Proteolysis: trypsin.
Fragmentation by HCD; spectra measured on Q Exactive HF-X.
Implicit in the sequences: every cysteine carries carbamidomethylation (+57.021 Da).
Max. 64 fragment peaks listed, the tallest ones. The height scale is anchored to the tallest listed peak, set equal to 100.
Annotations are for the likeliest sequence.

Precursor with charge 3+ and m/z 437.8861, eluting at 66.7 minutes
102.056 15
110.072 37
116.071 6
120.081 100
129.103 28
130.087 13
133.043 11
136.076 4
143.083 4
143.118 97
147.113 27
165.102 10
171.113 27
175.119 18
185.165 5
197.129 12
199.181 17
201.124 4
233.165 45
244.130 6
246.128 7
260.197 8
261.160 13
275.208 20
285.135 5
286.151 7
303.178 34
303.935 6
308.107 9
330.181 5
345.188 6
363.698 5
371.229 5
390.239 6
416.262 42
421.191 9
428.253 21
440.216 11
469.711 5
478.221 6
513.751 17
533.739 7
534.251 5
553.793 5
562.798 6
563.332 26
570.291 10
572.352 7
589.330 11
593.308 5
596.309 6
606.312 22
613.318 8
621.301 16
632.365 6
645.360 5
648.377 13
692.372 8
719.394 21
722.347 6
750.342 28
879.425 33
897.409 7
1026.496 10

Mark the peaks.
147.113 y1 +K; 632.365 y6; 719.394 y7 +S; 879.425 y8 +C; 440.216 y8²⁺; 1026.496 y9 +F; 513.751 y9²⁺; 129.103 y1-H2O; 130.087 y1-NH3; 201.124 y2-NH3; 120.081 imm(F); 133.043 imm(C(cam))

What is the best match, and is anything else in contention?
1) VWFCSLDVSAK	99%
Likely co-fragmented peptide: STRFEEFLQR [z=3] - 175.119 y1; 303.178 y2; 345.188 b3; 416.262 y3; 563.332 y4; 621.301 b5; 692.372 y5; 750.342 b6; 897.409 b7